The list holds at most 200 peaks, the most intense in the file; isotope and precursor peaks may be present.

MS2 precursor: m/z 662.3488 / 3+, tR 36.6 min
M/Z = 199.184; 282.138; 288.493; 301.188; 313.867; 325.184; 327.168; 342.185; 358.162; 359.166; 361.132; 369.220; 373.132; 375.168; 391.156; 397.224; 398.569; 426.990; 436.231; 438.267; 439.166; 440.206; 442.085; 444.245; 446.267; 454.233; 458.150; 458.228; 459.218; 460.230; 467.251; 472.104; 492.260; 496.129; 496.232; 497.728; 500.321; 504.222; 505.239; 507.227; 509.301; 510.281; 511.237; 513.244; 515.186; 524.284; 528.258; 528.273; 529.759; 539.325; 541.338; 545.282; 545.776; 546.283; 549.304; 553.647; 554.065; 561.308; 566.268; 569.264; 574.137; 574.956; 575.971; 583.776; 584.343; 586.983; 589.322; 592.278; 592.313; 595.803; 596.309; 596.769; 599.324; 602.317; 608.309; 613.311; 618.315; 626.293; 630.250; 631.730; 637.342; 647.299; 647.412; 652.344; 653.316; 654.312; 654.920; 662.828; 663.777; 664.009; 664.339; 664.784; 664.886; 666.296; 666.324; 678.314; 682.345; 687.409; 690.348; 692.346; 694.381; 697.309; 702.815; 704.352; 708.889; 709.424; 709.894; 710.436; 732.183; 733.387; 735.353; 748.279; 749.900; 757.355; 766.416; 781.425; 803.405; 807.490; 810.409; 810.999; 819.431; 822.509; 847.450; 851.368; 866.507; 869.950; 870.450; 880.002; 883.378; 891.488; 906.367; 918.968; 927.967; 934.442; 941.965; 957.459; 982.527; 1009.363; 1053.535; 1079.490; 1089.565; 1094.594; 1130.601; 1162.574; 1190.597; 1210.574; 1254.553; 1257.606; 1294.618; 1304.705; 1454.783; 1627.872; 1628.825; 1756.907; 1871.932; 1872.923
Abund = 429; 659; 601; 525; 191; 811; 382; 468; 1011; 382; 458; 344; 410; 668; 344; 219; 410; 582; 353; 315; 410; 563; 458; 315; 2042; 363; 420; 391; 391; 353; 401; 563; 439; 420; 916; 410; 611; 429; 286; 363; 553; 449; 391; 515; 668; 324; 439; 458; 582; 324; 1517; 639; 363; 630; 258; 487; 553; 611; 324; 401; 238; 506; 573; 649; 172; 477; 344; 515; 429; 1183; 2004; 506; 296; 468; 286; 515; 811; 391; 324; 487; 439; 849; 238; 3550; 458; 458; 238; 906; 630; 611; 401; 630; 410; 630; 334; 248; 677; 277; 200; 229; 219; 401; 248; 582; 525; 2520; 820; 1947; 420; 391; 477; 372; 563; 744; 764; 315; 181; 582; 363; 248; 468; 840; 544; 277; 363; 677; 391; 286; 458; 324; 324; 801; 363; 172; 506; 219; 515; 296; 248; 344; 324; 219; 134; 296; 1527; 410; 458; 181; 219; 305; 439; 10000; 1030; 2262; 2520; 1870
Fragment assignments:
358.162 b3
359.166 b3 M+1
436.231 y8-H2O²⁺
446.267 y4
454.233 internal EPNL
545.282 y10²⁺
561.308 y5
569.264 b5
595.803 y11²⁺
652.344 y12²⁺
682.345 b6
690.348 y6
704.352 b13-NH3²⁺
708.889 y13²⁺
869.950 y16-H2O²⁺
870.450 y16-H2O²⁺ M+1
927.967 y17-NH3²⁺
1089.565 y10
1190.597 y11
1627.872 y15
1756.907 y16
1871.932 y17
1872.923 y17 M+1
Top candidate: LDEPNLLTEAAKEDTVAR
Probability correct: 0.99
Modifications: none
Elemental formula: C84H141N23O32
Calculated monoisotopic mass: 1984.0113 Da
Mass error: +6.7 ppm
Matched intensity: 33%
Backbone bonds with an ion: 10 of 17
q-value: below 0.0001
Protein: ABC transporter, periplasmic substrate-binding protein (BruAb1_1026, Q57DA8)
Species: Brucella abortus
Order not shown by the fragments: P4-N5, E9-K12, T15-R18

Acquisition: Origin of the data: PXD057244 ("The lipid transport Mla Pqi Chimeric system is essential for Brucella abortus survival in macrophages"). The sample originates from Brucella abortus. Sample conditions: material: cell lysate; extract: Strep-tag affinity pull-down of MpcA (MagStrep XT beads). Protein cleavage by trypsin. Recorded on timsTOF Pro.